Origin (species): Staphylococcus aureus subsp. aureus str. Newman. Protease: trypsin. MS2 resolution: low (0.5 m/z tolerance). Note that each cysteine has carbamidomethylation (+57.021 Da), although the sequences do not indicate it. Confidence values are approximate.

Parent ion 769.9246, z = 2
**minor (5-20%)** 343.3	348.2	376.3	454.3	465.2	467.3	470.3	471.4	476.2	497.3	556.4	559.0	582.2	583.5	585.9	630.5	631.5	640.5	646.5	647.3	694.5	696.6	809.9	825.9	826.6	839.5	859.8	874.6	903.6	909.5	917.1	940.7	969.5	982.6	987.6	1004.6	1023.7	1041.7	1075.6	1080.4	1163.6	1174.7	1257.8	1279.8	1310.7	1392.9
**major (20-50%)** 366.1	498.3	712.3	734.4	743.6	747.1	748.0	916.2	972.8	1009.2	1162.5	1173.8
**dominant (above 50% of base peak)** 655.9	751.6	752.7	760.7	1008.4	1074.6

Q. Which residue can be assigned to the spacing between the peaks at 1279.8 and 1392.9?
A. The spacing of 113.1 matches leucine or isoleucine (L/I), whose residue mass is 113.1.

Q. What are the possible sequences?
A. DLHVSIEDKEILK (secure)

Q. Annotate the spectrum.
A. 348.2 = b3-H2O, 366.1 = b3, 465.2 = b4, 630.5 = y5, 647.3 = b6-H2O, 655.9 = y11 2+, 712.3 = y12 2+, 760.7 = precursor-H2O 2+, 874.6 = y7, 909.5 = b8, 987.6 = y8, 1074.6 = y9, 1075.6 = y9 13C, 1173.8 = y10, 1174.7 = y10 13C, 1279.8 = b11, 1310.7 = y11, 1392.9 = b12

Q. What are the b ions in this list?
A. b3, b4, b8, b11 and b12.

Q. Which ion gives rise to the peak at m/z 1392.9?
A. You are looking at b12 at m/z 1392.9, which corresponds to the first 12 residues (DLHVSIEDKEIL), charge 1+.

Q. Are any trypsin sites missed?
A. n = 1; after K9.